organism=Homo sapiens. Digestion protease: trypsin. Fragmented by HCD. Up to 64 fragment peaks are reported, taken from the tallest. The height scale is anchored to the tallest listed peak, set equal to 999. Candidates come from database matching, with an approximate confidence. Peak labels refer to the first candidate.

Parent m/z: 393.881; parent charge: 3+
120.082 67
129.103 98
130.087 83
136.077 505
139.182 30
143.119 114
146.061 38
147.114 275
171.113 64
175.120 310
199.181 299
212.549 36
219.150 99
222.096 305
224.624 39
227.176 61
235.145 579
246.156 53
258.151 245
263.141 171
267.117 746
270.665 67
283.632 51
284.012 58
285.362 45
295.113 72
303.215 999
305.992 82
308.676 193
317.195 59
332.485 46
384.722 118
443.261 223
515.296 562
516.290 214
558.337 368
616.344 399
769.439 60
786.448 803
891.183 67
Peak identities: 175.12: y1; 303.22: y2; 515.30: y4; 258.15: y4++; 616.34: y5; 308.68: y5++; 786.45: y7; 443.26: y8++; 295.11: b2; 384.72: y7-H2O++; 267.12: a2; 143.12: internal GL-CO; 171.11: internal GL; 235.15: internal YV-CO; 263.14: internal YV; 136.08: Y immonium
Best match: MYVGLTPDKR (firm, 99%)
Modified residues: none; Elemental formula: C52H86N14O15S; Bonds covered: 6 of 9; Protein match: DNA topoisomerase 3-alpha (TOP3A, Q13472); Residues: 549-558; Species: Homo sapiens; Precursor neutral mass: 1178.621 Da; Order taken from the database: M1-Y2, G4-L5, P7-D8